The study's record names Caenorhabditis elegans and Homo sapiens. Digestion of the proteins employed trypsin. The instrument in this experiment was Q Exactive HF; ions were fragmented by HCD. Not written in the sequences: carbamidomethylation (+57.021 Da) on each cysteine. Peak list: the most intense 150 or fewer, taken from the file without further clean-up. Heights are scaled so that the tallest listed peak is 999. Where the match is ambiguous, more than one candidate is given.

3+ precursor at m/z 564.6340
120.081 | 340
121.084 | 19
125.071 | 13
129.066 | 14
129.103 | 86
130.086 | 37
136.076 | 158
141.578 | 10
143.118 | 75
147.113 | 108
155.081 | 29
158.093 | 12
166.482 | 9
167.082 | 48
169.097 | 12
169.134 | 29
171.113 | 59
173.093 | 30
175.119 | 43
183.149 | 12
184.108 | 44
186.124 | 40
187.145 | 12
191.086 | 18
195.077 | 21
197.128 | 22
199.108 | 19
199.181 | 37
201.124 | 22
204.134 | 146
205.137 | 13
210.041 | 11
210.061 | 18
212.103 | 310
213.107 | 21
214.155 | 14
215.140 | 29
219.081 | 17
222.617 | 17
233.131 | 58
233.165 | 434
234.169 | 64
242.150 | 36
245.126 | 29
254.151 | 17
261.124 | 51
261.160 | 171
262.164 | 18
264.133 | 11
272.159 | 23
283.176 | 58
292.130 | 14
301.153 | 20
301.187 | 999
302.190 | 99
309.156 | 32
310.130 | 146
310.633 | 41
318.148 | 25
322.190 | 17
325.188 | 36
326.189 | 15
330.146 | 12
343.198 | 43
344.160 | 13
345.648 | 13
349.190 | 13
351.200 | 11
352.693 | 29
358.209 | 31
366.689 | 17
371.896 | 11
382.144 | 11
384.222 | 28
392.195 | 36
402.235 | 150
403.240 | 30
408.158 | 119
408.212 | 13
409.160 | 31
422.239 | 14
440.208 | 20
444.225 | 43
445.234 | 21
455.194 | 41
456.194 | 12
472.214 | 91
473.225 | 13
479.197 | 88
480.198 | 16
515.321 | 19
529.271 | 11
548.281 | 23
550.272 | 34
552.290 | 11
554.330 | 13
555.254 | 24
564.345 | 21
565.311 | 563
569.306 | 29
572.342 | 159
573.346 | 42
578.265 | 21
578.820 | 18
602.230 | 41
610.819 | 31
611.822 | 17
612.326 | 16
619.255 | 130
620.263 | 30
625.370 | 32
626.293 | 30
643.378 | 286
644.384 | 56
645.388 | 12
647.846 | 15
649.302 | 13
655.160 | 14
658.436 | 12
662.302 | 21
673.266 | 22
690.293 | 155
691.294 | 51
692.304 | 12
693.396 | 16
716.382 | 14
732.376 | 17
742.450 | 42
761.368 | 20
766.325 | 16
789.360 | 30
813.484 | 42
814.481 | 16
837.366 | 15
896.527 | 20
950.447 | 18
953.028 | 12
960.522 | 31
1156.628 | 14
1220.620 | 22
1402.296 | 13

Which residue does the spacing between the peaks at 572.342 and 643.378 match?
Measured gap 71.036 versus residue mass 71.037: a match to alanine (A).

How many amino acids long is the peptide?
16 residues in total.

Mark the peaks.
- 147.113: y1
- 204.134: y2
- 301.187: y3
- 402.235: y4
- 515.321: y5
- 572.342: y6
- 643.378: y7
- 322.190: y7^2
- 742.450: y8
- 813.484: y9
- 960.522: y10
- 1220.620: y12
- 610.819: y12^2
- 261.160: b2
- 358.209: b3
- 569.306: b5
- 732.376: b6
- 950.447: b8
- 129.103: y1-H2O
- 130.086: y1-NH3
- 186.124: y2-H2O
- 283.176: y3-H2O
- 384.222: y4-H2O
- 554.330: y6-H2O
- 625.370: y7-H2O
- 896.527: y10-CH4SO
- 578.820: y12-CH4SO^2
- 552.290: b5-NH3
- 233.165: a2
- 129.066: internal AG
- 143.118: internal AV-CO
- 155.081: internal PG
- 171.113: internal AV
- 184.108: internal PN-CO
- 187.145: internal LT-CO
- 191.086: internal M[+15.9949]A-CO
- 197.128: internal LT-H2O
- 199.108: internal TP
- 212.103: internal PN
- 215.140: internal LT
- 219.081: internal M[+15.9949]A
- 233.131: internal PY-CO
- 242.150: internal AVA
- 245.126: internal FP
- 254.151: internal GLT-H2O
- 261.124: internal PY
- 272.159: internal GLT
- 309.156: internal PNP
- 318.148: internal M[+15.9949]AV
- 343.198: internal AGLT
- 382.144: internal YM[+15.9949]A
- 408.158: internal PYM[+15.9949]
- 479.197: internal PYM[+15.9949]A
- 578.265: internal PYM[+15.9949]AV
- 619.255: internal PNPYM[+15.9949]
- 649.302: internal PYM[+15.9949]AVA
- 690.293: internal PNPYM[+15.9949]A
- 120.081: Imm-F
- 136.076: Imm-Y
- 121.084: Imm-F+i
- 205.137: y2+i
- 213.107: internal PN+i
- 234.169: a2+i
- 262.164: b2+i
- 302.190: y3+i
- 403.240: y4+i
- 409.160: internal PYM[+15.9949]+i
- 480.198: internal PYM[+15.9949]A+i
- 573.346: y6+i
- 620.263: internal PNPYM[+15.9949]+i
- 644.384: y7+i
- 645.388: y7+2i
- 691.294: internal PNPYM[+15.9949]A+i
- 814.481: y9+i

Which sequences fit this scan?
IFPNPYM[+15.9949]AVAGLTPGK, 0.99

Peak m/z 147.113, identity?
The annotation at m/z 147.113 is y1, which stands for the last residue (K), charge 1+.

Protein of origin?
Galectin (lec-5, G5EFI4, Caenorhabditis elegans), residues 181 to 196.

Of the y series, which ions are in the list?
y1, y2, y3, y4, y5, y6, y7, y8, y9, y10 and y12.